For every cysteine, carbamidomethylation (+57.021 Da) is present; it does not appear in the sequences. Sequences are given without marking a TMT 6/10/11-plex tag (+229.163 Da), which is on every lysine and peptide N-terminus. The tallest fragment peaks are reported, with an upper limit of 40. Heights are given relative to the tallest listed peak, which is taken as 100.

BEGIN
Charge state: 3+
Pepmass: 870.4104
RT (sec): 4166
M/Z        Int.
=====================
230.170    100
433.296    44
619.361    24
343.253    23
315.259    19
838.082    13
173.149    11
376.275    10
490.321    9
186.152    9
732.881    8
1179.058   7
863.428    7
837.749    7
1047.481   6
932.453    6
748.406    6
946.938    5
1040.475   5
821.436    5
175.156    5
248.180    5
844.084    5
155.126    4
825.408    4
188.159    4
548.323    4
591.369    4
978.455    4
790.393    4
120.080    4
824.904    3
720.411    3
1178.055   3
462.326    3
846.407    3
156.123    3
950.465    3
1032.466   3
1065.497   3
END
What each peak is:
376.275: y1 +K
433.296: y2 +G
548.323: y3 +D
863.428: y6 +EDA
978.455: y7 +D
732.881: y9++ +KE
790.393: y10++ +D
343.253: b1 +L
490.321: b2 +F
619.361: b3 +E
748.406: b4 +E
846.407: y6-NH3
932.453: b6-H3PO4
1047.481: b7-H3PO4
824.904: b10-H3PO4++
946.938: b12-H3PO4++
315.259: a1
462.326: a2
591.369: a3
720.411: a4
837.749: parent-H3PO4+++
120.080: imm. F
230.170: cleaved tag
825.408: b10-H3PO4++ isotope
838.082: parent-H3PO4+++ isotope
Suggested sequence: LFEES[Phospho]DDKEDEDADGK (firm, 99%)
Modified residues: phosphorylation on S5; Elemental formula: C99[13C]12H173N21[15N]3O45P; Calculated monoisotopic mass: 2608.2038 Da; Precursor mass error: +2.1 ppm; Cleavages seen: 11 of 15; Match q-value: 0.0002; Protein: 17S U2 SnRNP complex component HTATSF1 (HTATSF1, O43719)

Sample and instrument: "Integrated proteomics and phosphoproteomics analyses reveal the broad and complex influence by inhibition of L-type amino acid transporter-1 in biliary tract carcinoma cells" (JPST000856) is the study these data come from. The sample comes from Homo sapiens. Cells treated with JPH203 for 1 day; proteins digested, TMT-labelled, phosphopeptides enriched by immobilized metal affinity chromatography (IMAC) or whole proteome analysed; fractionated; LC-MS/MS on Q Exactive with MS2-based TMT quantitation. Sample conditions: strain: HuCCT1; material: biliary tract cancer cells; extract: IMAC phosphopeptide enrichment. Proteolysis was carried out with trypsin. MS used: Q Exactive.